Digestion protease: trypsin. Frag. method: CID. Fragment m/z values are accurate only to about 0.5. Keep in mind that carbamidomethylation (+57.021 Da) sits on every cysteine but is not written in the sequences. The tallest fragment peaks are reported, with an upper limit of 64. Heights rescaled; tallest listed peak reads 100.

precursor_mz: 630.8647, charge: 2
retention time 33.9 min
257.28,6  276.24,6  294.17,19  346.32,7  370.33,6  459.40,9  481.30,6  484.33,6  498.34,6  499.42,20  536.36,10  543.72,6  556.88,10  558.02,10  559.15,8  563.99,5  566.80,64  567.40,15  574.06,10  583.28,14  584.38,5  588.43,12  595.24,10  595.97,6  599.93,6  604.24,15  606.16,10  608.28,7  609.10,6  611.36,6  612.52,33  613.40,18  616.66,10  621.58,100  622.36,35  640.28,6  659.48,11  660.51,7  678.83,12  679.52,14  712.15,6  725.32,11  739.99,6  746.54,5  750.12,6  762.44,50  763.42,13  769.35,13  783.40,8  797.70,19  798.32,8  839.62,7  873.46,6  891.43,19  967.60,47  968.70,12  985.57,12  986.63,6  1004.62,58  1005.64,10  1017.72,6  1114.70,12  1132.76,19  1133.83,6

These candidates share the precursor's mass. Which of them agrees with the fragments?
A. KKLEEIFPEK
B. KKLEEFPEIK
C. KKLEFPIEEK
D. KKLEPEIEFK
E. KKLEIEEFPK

Answer: D, KKLEPEIEFK.

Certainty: secure
Fragment matches: 257.28 = b2, 276.24 = y2-H2O, 294.17 = y2, 370.33 = b3, 481.30 = b4-H2O, 499.42 = b4, 536.36 = y4, 558.02 = b9^2 or y9-H2O^2, 566.80 = y9^2, 621.58 = prec-H2O^2, 762.44 = y6, 763.42 = y6 M+1, 873.46 = y7-H2O, 891.43 = y7, 967.60 = b8, 968.70 = b8 M+1, 1004.62 = y8, 1005.64 = y8 M+1, 1114.70 = b9, 1132.76 = y9, 1133.83 = y9 M+1